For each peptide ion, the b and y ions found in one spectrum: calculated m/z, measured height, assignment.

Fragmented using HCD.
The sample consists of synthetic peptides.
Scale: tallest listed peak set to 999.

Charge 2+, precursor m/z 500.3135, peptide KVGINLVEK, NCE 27
147.113; 150 (y1)
228.171; 110 (b2)
276.155; 130 (y2)
375.224; 50 (y3)
436.266; 10 (y8²⁺)
488.308; 20 (y4)
512.319; 20 (b5)
602.351; 90 (y5)
625.403; 80 (b6)
715.435; 40 (y6)
724.472; 140 (b7)
772.456; 999 (y7)
853.514; 160 (b8)
871.525; 659 (y8)

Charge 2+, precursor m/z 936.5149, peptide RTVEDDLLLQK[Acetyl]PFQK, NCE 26
275.171; 80 (y2)
519.293; 829 (y4)
601.294; 220 (b5)
677.372; 60 (b11²⁺)
689.398; 210 (y5)
716.321; 210 (b6)
817.457; 70 (y6)
930.541; 170 (y7)
942.489; 250 (b8)
1055.573; 250 (b9)
1156.709; 170 (y9)
1183.632; 380 (b10)
1271.736; 60 (y10)
1353.737; 999 (b11)
1597.858; 100 (b13)

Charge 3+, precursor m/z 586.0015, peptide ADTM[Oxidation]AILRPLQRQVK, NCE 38
147.113; 100 (y1)
187.071; 170 (b2)
246.181; 30 (y2)
288.119; 100 (b3)
374.240; 10 (y3)
434.772; 30 (y7²⁺)
435.154; 20 (b4)
506.192; 20 (b5)
512.822; 90 (y8²⁺)
530.341; 20 (y4)
569.364; 310 (y9²⁺)
625.906; 380 (y10²⁺)
658.399; 30 (y5)
661.425; 999 (y11²⁺)
734.943; 130 (y12²⁺)
785.466; 60 (y13²⁺)
842.980; 30 (y14²⁺)
868.536; 190 (y7)